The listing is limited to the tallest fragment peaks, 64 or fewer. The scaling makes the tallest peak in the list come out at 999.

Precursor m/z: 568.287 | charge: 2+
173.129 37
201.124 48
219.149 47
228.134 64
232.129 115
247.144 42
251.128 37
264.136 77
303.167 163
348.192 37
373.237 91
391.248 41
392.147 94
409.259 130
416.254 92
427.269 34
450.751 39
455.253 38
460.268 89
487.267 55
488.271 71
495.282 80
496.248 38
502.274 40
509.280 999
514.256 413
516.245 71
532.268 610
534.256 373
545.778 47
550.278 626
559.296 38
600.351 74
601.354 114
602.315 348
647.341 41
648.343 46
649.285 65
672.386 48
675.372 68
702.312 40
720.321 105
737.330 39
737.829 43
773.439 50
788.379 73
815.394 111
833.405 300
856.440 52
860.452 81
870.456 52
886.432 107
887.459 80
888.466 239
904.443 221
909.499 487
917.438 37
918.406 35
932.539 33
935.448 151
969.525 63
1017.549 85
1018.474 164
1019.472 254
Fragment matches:
- 232.129: y2 +NV
- 303.167: y3 +A
- 416.254: y4 +L
- 602.315: y6 +DA
- 788.379: y8 +GE
- 935.448: y9 +F
- 201.124: b2 +SI
- 348.192: b3 +F
- 534.256: b5 +GE
- 649.285: b6 +D
- 720.321: b7 +A
- 833.405: b8 +L
- 904.443: b9 +A
- 917.438: y9-H2O
- 516.245: b5-H2O
- 702.312: b7-H2O
- 815.394: b8-H2O
- 886.432: b9-H2O
- 173.129: a2
Sequence: SIFGEDALANV
Chance of being right: 0.99
Modifications: none
Calculated monoisotopic mass: 1134.5557 Da
Share of listed intensity explained: 29%
Taxon: Homo sapiens
Precursor neutral mass: 1134.559 Da
Stretches of unproven order: S1-I2, G4-E5, N10-V11
Likely also present: VQPPHLFLW (2+, m/z 568.82): b2 228.134, b5 559.296, b6 672.386, y7 909.499, b8 932.539

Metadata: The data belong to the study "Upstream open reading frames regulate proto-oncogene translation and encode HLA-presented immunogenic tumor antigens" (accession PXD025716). The sample is from Homo sapiens. Sample conditions: material: CD34-enriched hematopoietic progenitor cells from mobilized blood; clinical group: benign (no hematological malignancy); extract: HLA class I peptides (W6/32 immunoaffinity); method: nano-LC-MS/MS, Orbitrap Fusion Lumos, CID, positive. The analysis was done without digesting the sample with a protease. Precursor fragmentation: CID.